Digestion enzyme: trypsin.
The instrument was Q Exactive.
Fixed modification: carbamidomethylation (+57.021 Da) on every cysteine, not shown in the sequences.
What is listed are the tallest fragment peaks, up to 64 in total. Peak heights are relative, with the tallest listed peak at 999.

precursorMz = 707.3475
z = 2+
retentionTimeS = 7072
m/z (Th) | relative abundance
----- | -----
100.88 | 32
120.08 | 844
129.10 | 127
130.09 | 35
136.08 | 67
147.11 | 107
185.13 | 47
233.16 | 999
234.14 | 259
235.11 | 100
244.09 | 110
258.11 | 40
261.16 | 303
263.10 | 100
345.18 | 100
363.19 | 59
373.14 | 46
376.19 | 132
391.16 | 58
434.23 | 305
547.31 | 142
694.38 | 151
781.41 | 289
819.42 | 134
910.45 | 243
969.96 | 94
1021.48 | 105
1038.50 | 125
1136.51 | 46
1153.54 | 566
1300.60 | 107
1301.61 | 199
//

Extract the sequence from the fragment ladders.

The precursor's neutral mass is 1412.680 Da, given m/z 707.3475 and charge 2+.

Take water plus a proton (19.018) as the start and read the y series from the C-terminus:
y1 147.11: +128.09 = K
y2 234.14: +87.03 = S
y3 363.19: +129.05 = E
y4 434.23: +71.04 = A
y5 547.31: +113.08 = L/I
y6 694.38: +147.07 = F
y7 781.41: +87.03 = S
y8 910.45: +129.04 = E
y9 1038.50: +128.05 = Q
y10 1153.54: +115.04 = D
y11 1300.60: +147.06 = F
Remaining mass between the last y ion and MH+: 113.09 = L/I

b ladder as read from the N-terminus, with a proton (1.007) as the base:
b2 261.16: +260.15 = possibly F + L/I
b3 376.19: +115.03 = D

The peptide assignment is IFDQESFIAESK, for which the calculated mass is 1412.682 Da. The ladders do not distinguish L from I.

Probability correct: 99%
Peak assignments: imm(F) 120.08; y1-H2O 129.10; y1-NH3 130.09; y1 147.11; int IA 185.13; a2 233.16; y2 234.14; int SF 235.11; int DQ 244.09; int QE 258.11; b2 261.16; int FD 263.10; y3-H2O 345.18; y3 363.19; int DQE 373.14; b3 376.19; int FDQ 391.16; y4 434.23; y5 547.31; y6 694.38; y7 781.41; y8 910.45; y9-NH3 1021.48; y9 1038.50; y10-NH3 1136.51; y10 1153.54; y11 1300.60